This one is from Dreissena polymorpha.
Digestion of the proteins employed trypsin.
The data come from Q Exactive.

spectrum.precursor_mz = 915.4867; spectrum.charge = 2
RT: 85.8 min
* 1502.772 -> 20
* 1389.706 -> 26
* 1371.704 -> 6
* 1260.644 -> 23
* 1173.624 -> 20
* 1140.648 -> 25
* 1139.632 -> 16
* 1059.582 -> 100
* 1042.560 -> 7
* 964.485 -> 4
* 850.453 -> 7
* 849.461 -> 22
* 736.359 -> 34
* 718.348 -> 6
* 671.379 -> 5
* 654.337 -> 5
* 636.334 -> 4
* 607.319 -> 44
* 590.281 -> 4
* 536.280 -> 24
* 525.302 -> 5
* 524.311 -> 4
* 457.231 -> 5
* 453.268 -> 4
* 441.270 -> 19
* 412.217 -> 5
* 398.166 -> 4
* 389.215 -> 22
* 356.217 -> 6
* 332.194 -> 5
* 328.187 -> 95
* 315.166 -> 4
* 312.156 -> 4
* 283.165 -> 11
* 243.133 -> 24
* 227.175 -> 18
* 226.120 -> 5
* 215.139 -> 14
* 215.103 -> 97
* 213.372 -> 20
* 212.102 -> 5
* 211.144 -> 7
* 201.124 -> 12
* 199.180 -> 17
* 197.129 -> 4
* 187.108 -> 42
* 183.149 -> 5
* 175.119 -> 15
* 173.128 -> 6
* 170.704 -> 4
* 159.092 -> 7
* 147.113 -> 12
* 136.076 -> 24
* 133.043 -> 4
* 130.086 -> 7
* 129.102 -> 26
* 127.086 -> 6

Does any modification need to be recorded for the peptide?
No modifications to list.

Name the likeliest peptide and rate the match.
* DVILESNPLLEAFGNAK (secure)

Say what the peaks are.
129.10 (y1-H2O); 130.09 (y1-NH3); 147.11 (y1); 183.15 (internal PL-CO); 187.11 (a2); 199.18 (internal IL-CO); 201.12 (y2-NH3); 211.14 (internal PL); 212.10 (internal NP); 215.10 (b2); 215.14 (internal LE-CO); 227.18 (internal IL); 243.13 (internal LE); 315.17 (y3-NH3); 328.19 (b3); 332.19 (y3); 356.22 (internal ILE); 389.22 (y4); 412.22 (internal SNPL); 441.27 (b4); 453.27 (internal PLLE); 524.31 (internal PLLEA); 536.28 (y5); 607.32 (y6); 671.38 (internal PLLEAF); 718.35 (y7-H2O); 736.36 (y7); 964.49 (b9-NH3); 1042.56 (y10-NH3); 1059.58 (y10); 1173.62 (y11); 1260.64 (y12); 1371.70 (y13-H2O); 1389.71 (y13); 1502.77 (y14)

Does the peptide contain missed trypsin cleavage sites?
Zero.